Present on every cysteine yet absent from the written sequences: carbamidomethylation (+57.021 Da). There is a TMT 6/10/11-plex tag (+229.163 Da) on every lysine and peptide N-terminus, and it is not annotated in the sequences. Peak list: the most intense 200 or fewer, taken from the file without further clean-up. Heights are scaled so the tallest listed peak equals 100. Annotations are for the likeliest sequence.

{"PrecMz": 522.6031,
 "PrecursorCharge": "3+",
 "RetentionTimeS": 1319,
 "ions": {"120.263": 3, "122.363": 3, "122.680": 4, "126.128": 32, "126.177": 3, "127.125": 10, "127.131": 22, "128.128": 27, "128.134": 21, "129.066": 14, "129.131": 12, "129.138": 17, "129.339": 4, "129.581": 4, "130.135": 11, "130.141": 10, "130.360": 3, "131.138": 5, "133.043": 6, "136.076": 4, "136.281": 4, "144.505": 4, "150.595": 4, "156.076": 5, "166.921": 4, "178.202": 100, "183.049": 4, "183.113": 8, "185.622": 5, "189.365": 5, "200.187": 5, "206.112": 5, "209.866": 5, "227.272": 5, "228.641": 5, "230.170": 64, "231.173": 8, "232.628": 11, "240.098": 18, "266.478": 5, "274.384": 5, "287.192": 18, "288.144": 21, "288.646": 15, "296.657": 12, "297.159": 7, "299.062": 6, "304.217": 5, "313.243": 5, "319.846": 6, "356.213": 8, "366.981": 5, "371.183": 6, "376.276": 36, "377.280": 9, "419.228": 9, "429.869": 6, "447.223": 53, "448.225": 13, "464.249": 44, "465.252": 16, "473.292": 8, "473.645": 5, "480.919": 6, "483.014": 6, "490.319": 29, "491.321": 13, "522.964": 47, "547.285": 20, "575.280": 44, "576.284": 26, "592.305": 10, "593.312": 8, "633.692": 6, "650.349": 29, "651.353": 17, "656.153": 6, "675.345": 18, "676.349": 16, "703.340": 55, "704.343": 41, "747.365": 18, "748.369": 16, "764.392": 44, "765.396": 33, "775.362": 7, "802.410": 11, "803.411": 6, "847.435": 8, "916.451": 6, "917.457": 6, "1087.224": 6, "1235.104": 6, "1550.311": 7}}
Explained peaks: y1 (376.276), y2 (490.319), y3 (650.349), y4 (764.392), b1 (287.192), b2 (447.223), b3 (575.280), b4 (703.340), b5 (802.410), b6 (916.451), y2-NH3 (473.292), y4-NH3 (747.365), a2 (419.228), a3 (547.285), a4 (675.345), C(cam) immonium (133.043), intact tag (230.170), tag reporter (126.128), tag reporter (127.125), tag reporter (127.131), tag reporter (128.128), tag reporter (128.134), tag reporter (129.131), tag reporter (129.138), tag reporter (130.135), tag reporter (130.141), tag reporter (131.138), intact tag 13C (231.173), y1 13C (377.280), b2 13C (448.225), y2 13C (491.321), b3 13C (576.284), y3 13C (651.353), a4 13C (676.349), b4 13C (704.343), y4-NH3 13C (748.369), y4 13C (765.396), b5 13C (803.411), b6 13C (917.457)
Assignment: GCQQVNCNK (0.99)
Calculated mass: 1564.7856 Da
Mass error: +1.2 ppm
Share of listed intensity explained: 61%
Cleavages seen: 8 of 8
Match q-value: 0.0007
Stretches of unproven order: none

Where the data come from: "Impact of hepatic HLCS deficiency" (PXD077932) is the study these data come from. Source species: Mus musculus. The proteins were cleaved with trypsin. Acquisition details: instrument Orbitrap Fusion Lumos, fragmentation HCD.